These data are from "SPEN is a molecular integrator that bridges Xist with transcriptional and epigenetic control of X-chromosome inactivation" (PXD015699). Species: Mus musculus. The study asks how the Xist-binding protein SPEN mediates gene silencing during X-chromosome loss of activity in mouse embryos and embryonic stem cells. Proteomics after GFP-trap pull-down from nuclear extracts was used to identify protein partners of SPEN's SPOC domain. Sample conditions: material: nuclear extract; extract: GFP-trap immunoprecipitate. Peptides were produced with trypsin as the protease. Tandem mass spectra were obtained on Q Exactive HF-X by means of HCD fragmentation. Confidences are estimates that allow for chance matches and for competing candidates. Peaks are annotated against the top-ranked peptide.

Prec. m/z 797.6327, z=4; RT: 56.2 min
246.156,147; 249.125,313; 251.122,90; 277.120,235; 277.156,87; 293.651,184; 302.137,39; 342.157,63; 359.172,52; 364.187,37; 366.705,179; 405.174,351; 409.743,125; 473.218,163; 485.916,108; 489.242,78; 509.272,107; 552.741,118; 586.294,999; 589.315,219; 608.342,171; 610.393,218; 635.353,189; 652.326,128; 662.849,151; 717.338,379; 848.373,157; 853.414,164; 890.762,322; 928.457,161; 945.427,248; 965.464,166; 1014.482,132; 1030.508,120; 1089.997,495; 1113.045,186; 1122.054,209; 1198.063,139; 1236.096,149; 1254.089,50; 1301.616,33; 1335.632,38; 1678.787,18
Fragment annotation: y2 +AR 246.16, y4 +NE 489.24, y5 +P 586.29, y5^2+ 293.65, y6 +M 717.34, y6^2+ 359.17, y7 +M 848.37, y8 +P 945.43, y8^2+ 473.22, y19^2+ 1090.00, y22^2+ +LSK 1254.09, y23^2+ +Y 1335.63, y23^3+ 890.76, y24^3+ +I 928.46, b2 +FE 277.12, b3 +Q 405.17, b19^2+ 1122.05, b21^2+ +PM 1236.10, b22^2+ +M 1301.62, b19-H2O^2+ 1113.05, a2 249.13, internal IY 277.16, internal YLS 364.19
Match: FEQIYLSKPTHWERDGAPSPMMPNEAR
Estimated confidence: 90%
Competing matches: -
Mods: none; Formula: C141H211N39O42S2; Calculated monoisotopic mass: 3186.5015 Da; Error: +0.1 ppm; From protein: DNA-directed RNA polymerase II subunit RPB2 (Polr2b, Q8CFI7); Residues: 88-114; Neutral mass: 3186.502 Da; Order taken from the database: F1-E2, L6-K8, P9-S19, N24-E25, A26-R27